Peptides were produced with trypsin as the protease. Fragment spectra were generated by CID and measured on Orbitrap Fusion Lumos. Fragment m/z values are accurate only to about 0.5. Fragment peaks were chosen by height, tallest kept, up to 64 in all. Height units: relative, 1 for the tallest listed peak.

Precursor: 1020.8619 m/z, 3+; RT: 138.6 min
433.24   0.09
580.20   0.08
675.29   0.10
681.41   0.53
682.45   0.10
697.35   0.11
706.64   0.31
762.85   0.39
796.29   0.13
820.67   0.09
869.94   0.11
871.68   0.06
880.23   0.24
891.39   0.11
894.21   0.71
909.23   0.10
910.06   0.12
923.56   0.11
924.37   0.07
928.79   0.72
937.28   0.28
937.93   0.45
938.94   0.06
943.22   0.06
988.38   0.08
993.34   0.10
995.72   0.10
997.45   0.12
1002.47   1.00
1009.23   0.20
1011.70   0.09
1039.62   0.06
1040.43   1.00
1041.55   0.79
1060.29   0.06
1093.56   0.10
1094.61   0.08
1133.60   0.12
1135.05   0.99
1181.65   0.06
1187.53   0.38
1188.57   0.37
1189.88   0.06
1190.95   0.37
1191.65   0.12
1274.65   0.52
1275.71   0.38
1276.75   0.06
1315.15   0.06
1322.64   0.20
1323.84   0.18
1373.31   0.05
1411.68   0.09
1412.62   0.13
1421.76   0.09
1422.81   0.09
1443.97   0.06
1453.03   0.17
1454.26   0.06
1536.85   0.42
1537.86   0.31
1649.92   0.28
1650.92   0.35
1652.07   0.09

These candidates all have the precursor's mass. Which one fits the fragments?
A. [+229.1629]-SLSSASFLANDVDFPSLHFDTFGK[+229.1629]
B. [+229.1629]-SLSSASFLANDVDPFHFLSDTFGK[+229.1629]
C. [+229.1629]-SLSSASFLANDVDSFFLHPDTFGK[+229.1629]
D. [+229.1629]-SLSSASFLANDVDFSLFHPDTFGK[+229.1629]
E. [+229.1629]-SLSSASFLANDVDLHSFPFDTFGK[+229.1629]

Answer: E

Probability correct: 99%
Fragment assignments:
ion	m/z
y(7)	1040.43
y(7) isotope	1041.55
b(15)^2	894.21
y(4)	681.41
y(9)	1274.65
b(16)^2	937.93
b(13)	1536.85
y(11)^2	762.85
y(8)	1187.53
y(9) isotope	1275.71
b(20)^2	1190.95
b(14) isotope	1650.92
b(13) isotope	1537.86
y(10)^2	706.64
b(14)	1649.92
b(11)	1322.64
y(5) or y(19)^3	796.29
y(13)^2	869.94
b(7)-H2O	891.39
b(5)	675.29
y(4) isotope	682.45
b(9)	1093.56
y(10)	1411.68
y(12)^2	820.67
b(12) isotope	1422.81
y(2)	433.24
b(12)	1421.76
y(3)	580.20
b(9) isotope	1094.61
b(20)-H2O^2	1181.65